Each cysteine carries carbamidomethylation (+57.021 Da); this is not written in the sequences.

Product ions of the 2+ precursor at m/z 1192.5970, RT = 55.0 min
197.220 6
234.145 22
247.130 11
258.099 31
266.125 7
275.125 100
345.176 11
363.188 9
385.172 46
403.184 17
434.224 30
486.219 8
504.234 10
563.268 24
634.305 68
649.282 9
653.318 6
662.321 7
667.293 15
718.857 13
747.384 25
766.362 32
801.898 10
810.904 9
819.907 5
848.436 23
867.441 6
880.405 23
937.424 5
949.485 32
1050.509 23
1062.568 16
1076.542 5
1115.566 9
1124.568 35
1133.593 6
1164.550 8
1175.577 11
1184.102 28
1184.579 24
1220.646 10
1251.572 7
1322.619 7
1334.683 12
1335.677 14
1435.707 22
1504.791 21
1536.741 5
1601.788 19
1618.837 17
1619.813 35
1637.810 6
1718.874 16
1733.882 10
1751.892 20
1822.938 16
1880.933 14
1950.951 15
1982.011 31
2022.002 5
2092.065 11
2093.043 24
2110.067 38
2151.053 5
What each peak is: [(234.145, "y2 +SK"), (363.188, "y3 +E"), (434.224, "y4 +A"), (563.268, "y5 +E"), (634.305, "y6 +A"), (747.384, "y7 +I"), (848.436, "y8 +T"), (949.485, "y9 +T"), (1062.568, "y10 +L"), (1133.593, "y11 +A"), (1220.646, "y12 +S"), (1334.683, "y13 +N"), (1504.791, "y15 +GL"), (1618.837, "y16 +N"), (1880.933, "y18 +YV"), (1982.011, "y19 +T"), (2110.067, "y20 +Q"), (275.125, "b2 +HH"), (403.184, "b3 +Q"), (504.234, "b4 +T"), (667.293, "b5 +Y"), (766.362, "b6 +V"), (880.405, "b7 +N"), (937.424, "b8 +G"), (1050.509, "b9 +L"), (1164.550, "b10 +N"), (1251.572, "b11 +S"), (1322.619, "b12 +A"), (1435.707, "b13 +L"), (1536.741, "b14 +T"), (1637.810, "b15 +T"), (1950.951, "b18 +IAE"), (2022.002, "b19 +A"), (2151.053, "b20 +E"), (345.176, "y3-H2O"), (1601.788, "y16-NH3"), (2092.065, "y20-H2O"), (2093.043, "y20-NH3"), (1115.566, "y21-NH3++"), (385.172, "b3-H2O"), (486.219, "b4-H2O"), (649.282, "b5-H2O"), (1619.813, "b15-H2O"), (1733.882, "b16-NH3"), (867.441, "b16-NH3++"), (247.130, "a2"), (266.125, "int(HQ)"), (1335.677, "y13 13C")]
Likeliest peptide: HHQTYVNGLNSALTTIAEAESK
Confidence: very strong
Close rivals: none found
Modifications: none
Precursor error: +1.1 ppm
Share of listed intensity explained: 79%
Protein: Superoxide dismutase (SMACR_05700, A0A8S8ZSY2)
Residues: 62-83
Taxon: Sordaria macrospora
Residues the ladder does not order: S21-K22

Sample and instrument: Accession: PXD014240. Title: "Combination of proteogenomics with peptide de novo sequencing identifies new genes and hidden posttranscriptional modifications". This sample is of Sordaria macrospora origin. Sample conditions: strain: R19027 (wild type); genotype: wild type; genome: PRJNA391581; material: mycelium; time: 7 days; medium: BMM liquid medium; method: trypsin digestion, pH 8. The digestion used trypsin.